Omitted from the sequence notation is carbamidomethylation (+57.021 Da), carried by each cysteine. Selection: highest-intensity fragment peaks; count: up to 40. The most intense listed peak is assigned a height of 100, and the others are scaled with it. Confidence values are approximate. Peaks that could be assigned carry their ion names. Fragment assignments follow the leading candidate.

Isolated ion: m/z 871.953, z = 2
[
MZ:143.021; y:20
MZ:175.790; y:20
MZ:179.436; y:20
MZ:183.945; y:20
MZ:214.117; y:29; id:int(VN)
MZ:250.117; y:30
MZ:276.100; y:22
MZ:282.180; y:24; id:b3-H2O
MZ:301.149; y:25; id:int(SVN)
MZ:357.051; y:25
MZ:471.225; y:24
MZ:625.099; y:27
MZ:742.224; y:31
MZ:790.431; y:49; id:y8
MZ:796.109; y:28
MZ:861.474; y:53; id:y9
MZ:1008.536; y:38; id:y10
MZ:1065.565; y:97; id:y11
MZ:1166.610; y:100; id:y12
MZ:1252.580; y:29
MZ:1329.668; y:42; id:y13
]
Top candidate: ISVNYTGFAGTSQAAKK
Reliability: very likely
Runners-up: none close
Modifications: none
Calculated monoisotopic mass: 1741.8999 Da
Explained intensity: 61%
Bonds covered: 6 of 16
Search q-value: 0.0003
Protein match: SusC-like TonB-dependent receptor (Fjoh_1560, A5FJN2)
Precursor neutral mass: 1741.891 Da

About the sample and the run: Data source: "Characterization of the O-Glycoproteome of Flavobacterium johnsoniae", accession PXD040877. The sample was obtained from Flavobacterium johnsoniae UW101. Recorded for this sample: strain: UW101; extract: SDS-PAGE gel bands, trypsin digest. The proteins underwent trypsin digestion. MS/MS acquired on Orbitrap Fusion Lumos.